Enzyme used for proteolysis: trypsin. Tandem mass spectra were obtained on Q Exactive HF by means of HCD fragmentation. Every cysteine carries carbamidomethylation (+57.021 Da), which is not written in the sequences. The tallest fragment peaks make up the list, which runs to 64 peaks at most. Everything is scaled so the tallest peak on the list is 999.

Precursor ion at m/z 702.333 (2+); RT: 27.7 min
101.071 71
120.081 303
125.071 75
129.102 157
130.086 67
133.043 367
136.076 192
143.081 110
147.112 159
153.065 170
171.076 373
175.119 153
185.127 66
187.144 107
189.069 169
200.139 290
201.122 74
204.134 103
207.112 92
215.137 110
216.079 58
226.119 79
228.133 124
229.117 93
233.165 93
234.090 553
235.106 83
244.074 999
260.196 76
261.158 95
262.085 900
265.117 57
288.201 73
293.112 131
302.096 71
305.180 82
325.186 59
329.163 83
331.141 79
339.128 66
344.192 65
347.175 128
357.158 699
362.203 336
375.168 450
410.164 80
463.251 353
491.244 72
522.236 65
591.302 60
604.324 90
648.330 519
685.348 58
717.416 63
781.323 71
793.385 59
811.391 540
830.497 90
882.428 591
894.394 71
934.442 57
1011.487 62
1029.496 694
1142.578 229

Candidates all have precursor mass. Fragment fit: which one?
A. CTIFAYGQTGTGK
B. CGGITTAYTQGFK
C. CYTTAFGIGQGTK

A fits best.

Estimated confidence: 99%
Peak identities: 147.112 is y1, 204.134 is y2, 305.180 is y3, 362.203 is y4, 463.251 is y5, 591.302 is y6, 648.330 is y7, 811.391 is y8, 882.428 is y9, 1029.496 is y10, 1142.578 is y11, 262.085 is b2, 375.168 is b3, 522.236 is b4, 129.102 is y1-H2O, 130.086 is y1-NH3, 344.192 is y4-H2O, 793.385 is y8-H2O, 1011.487 is y10-H2O, 244.074 is b2-H2O, 357.158 is b3-H2O, 133.043 is a1, 234.090 is a2, 347.175 is a3, 187.144 is int TI-CO, 207.112 is int AY-CO, 215.137 is int TI, 233.165 is int IF-CO, 235.106 is int AY, 261.158 is int IF, 101.071 is Imm-Q, 120.081 is Imm-F, 136.076 is Imm-Y